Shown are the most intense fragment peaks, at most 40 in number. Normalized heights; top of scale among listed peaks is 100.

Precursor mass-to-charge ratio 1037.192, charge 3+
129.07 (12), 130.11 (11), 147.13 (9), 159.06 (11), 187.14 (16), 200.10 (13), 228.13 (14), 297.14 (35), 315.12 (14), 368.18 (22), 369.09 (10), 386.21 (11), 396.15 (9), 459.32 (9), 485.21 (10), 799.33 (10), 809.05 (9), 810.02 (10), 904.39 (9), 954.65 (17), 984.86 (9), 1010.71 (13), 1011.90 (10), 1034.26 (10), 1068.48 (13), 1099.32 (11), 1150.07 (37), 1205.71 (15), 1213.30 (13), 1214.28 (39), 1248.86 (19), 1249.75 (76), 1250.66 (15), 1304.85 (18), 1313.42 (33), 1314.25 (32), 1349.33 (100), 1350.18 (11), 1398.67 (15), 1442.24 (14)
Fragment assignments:
147.13  y1 +K
159.06  y3^2 +AV
459.32  y5 +AA
1010.71  y19^2
1068.48  y20^2 +D
1150.07  y21^2 +Y
1313.42  y24^2 +QAQ
1398.67  y26^2 +VA
129.07  b2 +AG
228.13  b3 +V
315.12  b4 +S
485.21  b6 +VA
297.14  b4-H2O
396.15  b5-H2O
200.10  a3
386.21  a5
Likeliest peptide: AGVSVAQAQYDLMLAGYRDEEIAQAAAAVK (90%)
Mods: none
Bond coverage: 10 of 29
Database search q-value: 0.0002

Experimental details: For digestion, trypsin was used. Peptides were fragmented with HCD and the spectra were recorded on Orbitrap Fusion. Low-resolution MS/MS; allow 0.5 m/z on fragment masses.